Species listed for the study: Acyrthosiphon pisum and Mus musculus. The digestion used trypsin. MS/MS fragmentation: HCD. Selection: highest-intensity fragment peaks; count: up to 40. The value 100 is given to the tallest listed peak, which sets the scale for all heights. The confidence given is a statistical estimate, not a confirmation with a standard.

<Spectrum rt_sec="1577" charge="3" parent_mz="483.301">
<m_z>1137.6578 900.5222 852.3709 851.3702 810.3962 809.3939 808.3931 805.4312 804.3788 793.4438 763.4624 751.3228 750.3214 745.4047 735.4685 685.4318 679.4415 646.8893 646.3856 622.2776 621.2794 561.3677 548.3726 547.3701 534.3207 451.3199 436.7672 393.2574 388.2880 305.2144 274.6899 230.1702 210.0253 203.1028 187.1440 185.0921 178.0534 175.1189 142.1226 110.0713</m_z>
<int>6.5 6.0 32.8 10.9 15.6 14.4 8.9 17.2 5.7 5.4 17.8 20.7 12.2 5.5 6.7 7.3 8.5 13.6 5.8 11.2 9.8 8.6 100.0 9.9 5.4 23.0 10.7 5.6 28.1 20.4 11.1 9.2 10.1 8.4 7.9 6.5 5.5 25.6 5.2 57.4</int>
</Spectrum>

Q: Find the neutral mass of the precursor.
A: Applying (m/z − 1.00728) × 3 yields 1446.881 Da.

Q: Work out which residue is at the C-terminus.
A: Lysine, written K.

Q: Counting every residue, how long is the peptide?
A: Its length is 7 residues.

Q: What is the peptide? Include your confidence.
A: TTQK(tmtpro)HPK(tmtpro)
Estimated confidence: probable

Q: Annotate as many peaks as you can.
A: immonium H (110.07); b2-H2O (185.09); b2 (203.10); y2^2 (274.69); tag ion (305.21); y1 (451.32); y2 (548.37); y3 (685.43); a4 (735.47); b4 (763.46); b5 (900.52)

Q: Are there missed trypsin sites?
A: Missed cleavages: 1; C-terminal to K4.